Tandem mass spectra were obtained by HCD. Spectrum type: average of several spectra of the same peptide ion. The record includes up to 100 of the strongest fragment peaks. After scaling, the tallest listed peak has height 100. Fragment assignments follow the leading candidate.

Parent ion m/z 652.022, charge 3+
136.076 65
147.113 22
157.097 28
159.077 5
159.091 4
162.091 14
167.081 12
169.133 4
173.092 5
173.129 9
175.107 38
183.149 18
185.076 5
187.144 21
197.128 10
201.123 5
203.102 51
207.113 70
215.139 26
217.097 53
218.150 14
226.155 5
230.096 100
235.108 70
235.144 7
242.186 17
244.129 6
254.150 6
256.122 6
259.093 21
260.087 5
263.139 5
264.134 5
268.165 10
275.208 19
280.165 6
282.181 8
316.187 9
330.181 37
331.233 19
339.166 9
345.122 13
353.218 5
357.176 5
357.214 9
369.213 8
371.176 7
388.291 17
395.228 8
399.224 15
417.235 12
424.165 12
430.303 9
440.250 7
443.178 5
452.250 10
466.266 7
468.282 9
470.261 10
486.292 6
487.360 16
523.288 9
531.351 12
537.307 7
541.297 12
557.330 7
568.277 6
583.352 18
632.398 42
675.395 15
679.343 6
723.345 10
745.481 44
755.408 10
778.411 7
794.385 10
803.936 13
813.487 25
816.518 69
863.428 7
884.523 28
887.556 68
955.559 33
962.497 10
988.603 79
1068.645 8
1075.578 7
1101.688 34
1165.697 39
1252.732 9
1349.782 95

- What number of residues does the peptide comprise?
  17 residues long.

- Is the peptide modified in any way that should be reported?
  The answer is yes: carbamidomethylation on C5.

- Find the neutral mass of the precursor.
  A neutral mass of 1953.044 Da follows from (m/z − 1.00728) × 3.

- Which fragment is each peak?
  147.113 (y1 +K) | 275.208 (y2 +K) | 388.291 (y3 +L) | 487.360 (y4 +V) | 813.487 (y6 +YY) | 884.523 (y7 +A) | 955.559 (y8 +A) | 1068.645 (y9 +L) | 1165.697 (y10 +P) | 583.352 (y10++) | 1252.732 (y11 +S) | 1349.782 (y12 +P) | 675.395 (y12++) | 755.408 (y13++ +C(+57.02)) | 803.936 (y14++ +P) | 235.108 (b2 +FS) | 217.097 (b2-H2O) | 330.181 (b3-H2O) | 207.113 (a2) | 282.181 (internal-PLA) | 345.122 (internal-C(+57.02)PS) | 353.218 (internal-PLAA) | 369.213 (internal-SPLA) | 371.176 (internal-LPC(+57.02)) | 395.228 (internal-PSPL) | 466.266 (internal-PSPLA) | 537.307 (internal-PSPLAA) | 679.343 (internal-PLAAYY) | 136.076 (imm Y)

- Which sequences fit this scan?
  1. FSLPC(+57.02)PSPLAAYYVLKK | 0.99

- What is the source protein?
  Anthranilate synthase component 1 (trpE, P00895), residues 270 to 286.

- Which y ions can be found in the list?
  y1, y2, y3, y4, y6, y7, y8, y9, y10, y11, y12, y13 and y14.

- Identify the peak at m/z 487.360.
  That peak, m/z 487.360, is y4: the last 4 residues (VLKK), charge 1+.

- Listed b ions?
  b2.